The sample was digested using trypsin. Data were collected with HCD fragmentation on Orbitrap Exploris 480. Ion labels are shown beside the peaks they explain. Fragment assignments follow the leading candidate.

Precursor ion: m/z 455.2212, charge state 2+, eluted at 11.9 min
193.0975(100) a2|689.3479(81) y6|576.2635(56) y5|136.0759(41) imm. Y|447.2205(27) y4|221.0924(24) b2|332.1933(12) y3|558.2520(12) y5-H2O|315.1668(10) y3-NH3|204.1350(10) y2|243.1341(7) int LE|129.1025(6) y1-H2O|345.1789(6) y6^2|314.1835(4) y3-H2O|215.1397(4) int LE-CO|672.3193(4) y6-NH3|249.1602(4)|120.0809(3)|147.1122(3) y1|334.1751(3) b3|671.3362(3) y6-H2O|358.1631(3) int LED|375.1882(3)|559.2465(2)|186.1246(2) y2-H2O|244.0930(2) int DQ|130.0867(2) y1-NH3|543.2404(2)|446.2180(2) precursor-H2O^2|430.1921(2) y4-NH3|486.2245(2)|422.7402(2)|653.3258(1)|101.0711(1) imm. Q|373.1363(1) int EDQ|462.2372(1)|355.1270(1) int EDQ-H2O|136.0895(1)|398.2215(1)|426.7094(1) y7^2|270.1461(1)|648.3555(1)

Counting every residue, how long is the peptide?
Residue count: 8.

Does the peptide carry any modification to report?
No, there is none to report.

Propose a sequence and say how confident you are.
GYLEDQGK
Confidence in the match: 99%
Runners-up: n/a